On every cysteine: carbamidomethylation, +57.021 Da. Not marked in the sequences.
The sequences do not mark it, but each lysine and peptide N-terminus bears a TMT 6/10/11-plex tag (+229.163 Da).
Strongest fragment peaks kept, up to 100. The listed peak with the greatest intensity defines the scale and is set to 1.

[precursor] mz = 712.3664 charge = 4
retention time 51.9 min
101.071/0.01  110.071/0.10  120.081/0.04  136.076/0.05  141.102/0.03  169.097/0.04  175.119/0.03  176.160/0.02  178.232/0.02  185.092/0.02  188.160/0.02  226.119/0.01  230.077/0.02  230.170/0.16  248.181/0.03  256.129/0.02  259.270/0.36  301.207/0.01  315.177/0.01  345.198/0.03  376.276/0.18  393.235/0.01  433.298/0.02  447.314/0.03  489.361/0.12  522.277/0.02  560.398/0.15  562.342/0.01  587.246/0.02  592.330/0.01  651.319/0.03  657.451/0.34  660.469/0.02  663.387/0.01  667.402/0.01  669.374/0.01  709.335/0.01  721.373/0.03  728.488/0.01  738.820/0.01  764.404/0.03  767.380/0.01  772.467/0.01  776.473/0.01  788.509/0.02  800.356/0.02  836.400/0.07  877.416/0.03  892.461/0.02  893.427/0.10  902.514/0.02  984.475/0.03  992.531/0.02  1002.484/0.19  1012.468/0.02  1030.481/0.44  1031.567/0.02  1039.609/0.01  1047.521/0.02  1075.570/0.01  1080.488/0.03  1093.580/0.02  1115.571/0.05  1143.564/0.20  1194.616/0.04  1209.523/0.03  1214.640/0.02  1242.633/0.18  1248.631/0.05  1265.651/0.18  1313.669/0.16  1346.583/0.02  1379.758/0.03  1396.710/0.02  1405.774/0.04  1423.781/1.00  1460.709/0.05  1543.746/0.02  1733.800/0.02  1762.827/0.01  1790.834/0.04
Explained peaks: 376.276 [y1 +K], 489.361 [y2 +I], 560.398 [y3 +A], 657.451 [y4 +P], 728.488 [y5 +A], 301.207 [b1 +A], 592.330 [b3 +YQ], 721.373 [b4 +E], 836.400 [b5 +N[Deamidated]], 893.427 [b6 +G], 1030.481 [b7 +H], 1143.564 [b8 +I], 1242.633 [b9 +V], 1313.669 [b10 +A], 1460.709 [b11 +M[Oxidation]], 1733.800 [b14 +TGD], 1790.834 [b15 +G], 1039.609 [y8-NH3], 1012.468 [b7-H2O], 1396.710 [b11-CH4SO], 1543.746 [b12-H2O], 1002.484 [a7], 1115.571 [a8], 1214.640 [a9], 1762.827 [a15], 141.102 [int AP-CO], 169.097 [int AP], 230.077 [int ND], 101.071 [imm. Q], 110.071 [imm. H], 136.076 [imm. Y], 230.170 [whole tag]
First choice: AYQEN[Deamidated]GHIVAM[Oxidation]TGDGVNDAPAIK (secure, 99%)
Molecular formula: C117[13C]8H198N30[15N]2O41S | Monoisotopic mass: 2845.4322 Da | Bonds covered: 17 of 22 | Protein's organism: Bacillus subtilis | Order not fixed by the main ion series: Y2-Q3, T12-D14, V16-D18

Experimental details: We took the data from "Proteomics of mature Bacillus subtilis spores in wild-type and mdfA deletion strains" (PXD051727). Taxon: Bacillus subtilis PY79. Conditions of this sample: strain: PY79; material: mature spores; extract: high pH reversed-phase peptide fraction; fraction: 2. The sample was digested using trypsin. These spectra were measured on Orbitrap Fusion.